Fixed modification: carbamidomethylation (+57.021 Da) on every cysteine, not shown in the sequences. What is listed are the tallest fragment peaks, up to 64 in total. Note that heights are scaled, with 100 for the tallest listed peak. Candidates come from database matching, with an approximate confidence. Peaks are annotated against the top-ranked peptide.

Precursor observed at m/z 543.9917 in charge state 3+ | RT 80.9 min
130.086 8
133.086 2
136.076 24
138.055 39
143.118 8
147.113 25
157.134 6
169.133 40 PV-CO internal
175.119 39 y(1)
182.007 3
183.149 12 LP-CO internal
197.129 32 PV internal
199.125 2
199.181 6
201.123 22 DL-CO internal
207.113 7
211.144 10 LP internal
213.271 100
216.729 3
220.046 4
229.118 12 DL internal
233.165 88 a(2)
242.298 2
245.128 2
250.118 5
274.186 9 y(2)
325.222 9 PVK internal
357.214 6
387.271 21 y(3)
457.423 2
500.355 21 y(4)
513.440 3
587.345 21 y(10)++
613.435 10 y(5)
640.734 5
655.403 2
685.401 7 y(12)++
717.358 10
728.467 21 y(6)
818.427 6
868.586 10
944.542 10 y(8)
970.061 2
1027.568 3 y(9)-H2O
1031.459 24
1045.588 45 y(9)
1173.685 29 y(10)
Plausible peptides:
  FLPVKTTN[Deamidated]DLLLVR	98%
Elemental formula: C76H128N18O21; Monoisotopic mass: 1628.9501 Da; Share of listed intensity explained: 60%; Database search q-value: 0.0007; Observed mass: 1628.953 Da

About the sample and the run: Protease: trypsin. Instrument: Q Exactive.